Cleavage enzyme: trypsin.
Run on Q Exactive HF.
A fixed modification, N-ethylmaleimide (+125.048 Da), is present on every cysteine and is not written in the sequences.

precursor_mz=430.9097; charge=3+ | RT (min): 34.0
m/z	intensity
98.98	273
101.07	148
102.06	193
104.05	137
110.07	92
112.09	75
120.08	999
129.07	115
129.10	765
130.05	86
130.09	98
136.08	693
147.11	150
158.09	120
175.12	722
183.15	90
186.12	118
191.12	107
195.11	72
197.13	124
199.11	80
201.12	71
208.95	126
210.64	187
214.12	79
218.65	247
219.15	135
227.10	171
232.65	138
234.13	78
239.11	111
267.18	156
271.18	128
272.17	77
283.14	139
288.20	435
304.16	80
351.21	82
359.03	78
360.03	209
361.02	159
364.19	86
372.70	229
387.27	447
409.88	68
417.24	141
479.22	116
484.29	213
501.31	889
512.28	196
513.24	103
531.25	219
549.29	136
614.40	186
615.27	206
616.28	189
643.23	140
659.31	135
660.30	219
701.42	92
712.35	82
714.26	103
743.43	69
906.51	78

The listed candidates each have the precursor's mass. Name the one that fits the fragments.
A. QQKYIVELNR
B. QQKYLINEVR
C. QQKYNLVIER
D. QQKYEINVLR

Final answer: D, QQKYEINVLR. Count of matched b and y ions: 3 for A, 3 for B, 5 for C and 7 for D.

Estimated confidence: 0.99
Peak identities: 175.12 y1, 288.20 y2, 387.27 y3, 501.31 y4, 614.40 y5, 743.43 y6, 906.51 y7, 158.09 y1-NH3, 271.18 y2-NH3, 484.29 y4-NH3, 239.11 b2-H2O, 531.25 b4-NH3, 659.31 b5-H2O, 660.30 b5-NH3, 101.07 a1, 102.06 imm. E, 112.09 imm. R-NH3, 136.08 imm. Y